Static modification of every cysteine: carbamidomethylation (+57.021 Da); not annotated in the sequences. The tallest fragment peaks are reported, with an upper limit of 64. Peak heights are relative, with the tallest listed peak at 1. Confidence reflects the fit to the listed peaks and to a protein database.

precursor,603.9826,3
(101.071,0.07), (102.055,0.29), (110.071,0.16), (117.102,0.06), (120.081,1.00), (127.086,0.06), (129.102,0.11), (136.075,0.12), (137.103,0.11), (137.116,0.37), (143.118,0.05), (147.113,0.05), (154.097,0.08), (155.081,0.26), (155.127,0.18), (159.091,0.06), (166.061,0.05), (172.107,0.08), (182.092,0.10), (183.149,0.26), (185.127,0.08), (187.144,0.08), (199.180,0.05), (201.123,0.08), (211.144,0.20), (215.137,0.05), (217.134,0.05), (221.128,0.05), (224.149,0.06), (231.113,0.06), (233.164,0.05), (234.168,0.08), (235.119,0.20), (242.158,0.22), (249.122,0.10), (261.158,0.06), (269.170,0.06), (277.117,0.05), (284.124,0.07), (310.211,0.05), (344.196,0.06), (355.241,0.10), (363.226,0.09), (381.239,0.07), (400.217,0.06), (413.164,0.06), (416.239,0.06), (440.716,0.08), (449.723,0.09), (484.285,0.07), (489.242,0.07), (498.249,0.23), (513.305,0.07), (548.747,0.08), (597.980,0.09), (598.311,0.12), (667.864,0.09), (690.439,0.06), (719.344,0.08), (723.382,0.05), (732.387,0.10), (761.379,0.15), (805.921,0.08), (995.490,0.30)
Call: QAFEELR(+10)DDLVELSK(+8)
Match confidence: 0.99
Molecular formula: C66[13C]12H126N14[15N]6O28
Calculated mass: 1808.9275 Da
Mass error: -0.9 ppm
Organism: Homo sapiens
Measured neutral mass: 1808.926 Da
Peaks accounted for:
101.071	a1
102.055	Imm-E
120.081	Imm-F
137.116	y1-18
155.127	y1
172.107	a2
182.092	b2-18
224.149	y2-18
242.158	y2
355.241	y3
484.285	y4
548.747	b9-18(2+)
597.980	precursor-18(3+)
598.311	precursor-17(3+)
667.864	y11(2+)
719.344	b12-18(2+)
723.382	y12-18(2+)
732.387	y12(2+)
805.921	y13(2+)

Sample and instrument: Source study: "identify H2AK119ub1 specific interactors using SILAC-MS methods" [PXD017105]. The analysed material came from Homo sapiens. Conditions of this sample: strain: HEK293T; material: nuclear extract pull-down; extract: mononucleosome pull-down, in-gel digest; bait: H2AK119ub1 mononucleosome and unmodified H2A mononucleosome mixed. Proteins were cut into peptides with trypsin. Spectra were recorded on Q Exactive using HCD fragmentation.